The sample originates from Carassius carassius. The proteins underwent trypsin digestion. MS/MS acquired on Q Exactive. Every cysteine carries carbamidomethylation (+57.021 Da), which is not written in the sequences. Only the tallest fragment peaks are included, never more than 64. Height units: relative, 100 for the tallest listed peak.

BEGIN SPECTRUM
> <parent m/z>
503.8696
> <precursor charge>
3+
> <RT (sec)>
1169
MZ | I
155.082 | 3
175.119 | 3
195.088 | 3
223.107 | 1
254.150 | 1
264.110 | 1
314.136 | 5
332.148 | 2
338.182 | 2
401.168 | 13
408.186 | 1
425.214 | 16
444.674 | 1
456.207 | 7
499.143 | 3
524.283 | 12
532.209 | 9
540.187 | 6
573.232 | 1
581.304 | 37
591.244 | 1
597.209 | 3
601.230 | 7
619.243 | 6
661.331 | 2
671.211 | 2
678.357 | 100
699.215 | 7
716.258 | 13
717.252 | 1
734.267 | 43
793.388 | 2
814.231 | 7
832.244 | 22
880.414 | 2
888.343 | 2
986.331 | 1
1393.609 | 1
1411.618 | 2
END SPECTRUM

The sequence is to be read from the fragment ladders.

The precursor is at m/z 503.8696, its charge is 3+, and its neutral mass is 1508.587 Da.

The y series is read from the C-terminus and starts from water plus a proton (19.018):
y1 175.119: +156.101 = R
y2 338.182: +163.063 = Y
y3 425.214: +87.032 = S
y4 524.283: +99.069 = V
y5 581.304: +57.021 = G
y6 678.357: +97.053 = P
y7 793.388: +115.031 = D
y8 880.414: +87.026 = S
Difference between MH+ and the last y ion: 629.18 = a gap (residues unknown)

b ions in order from the N-terminus, measured from a proton (1.007):
b2 195.088: +194.081 = a mass that would fit G + H
b3 332.148: +137.060 = H
b4 499.143: +166.995 = S(+79.97)
b? 832.244: +333.101 = a mass that would fit M(+15.99) + W

The complement of y 880.414 lies 131.04 from b 499.143: M

Combined: {194.081}HS[Phospho]MSDPGVSYR. These steps give only the mass of each gap.

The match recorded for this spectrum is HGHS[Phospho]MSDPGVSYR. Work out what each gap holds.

- HG: calculated 194.080, observed 194.081
Whole peptide: calculated 1508.587 Da, measured 1508.587.

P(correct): 99%
Assignments:
678.357	y6
734.267	b7-H3PO4
581.304	y5
832.244	b7
425.214	y3
401.168	b4-H3PO4
524.283	y4
532.209	b5-H3PO4
814.231	b7-H2O
619.243	b6-H3PO4
314.136	b3-H2O
155.082	internal-PG
175.119	y1
195.088	b2
499.143	b4
888.343	b9-H3PO4
793.388	y7
332.148	b3
661.331	y6-NH3
338.182	y2
880.414	y8
408.186	y3-NH3
254.150	internal-PGV
444.674	b9-H3PO4²⁺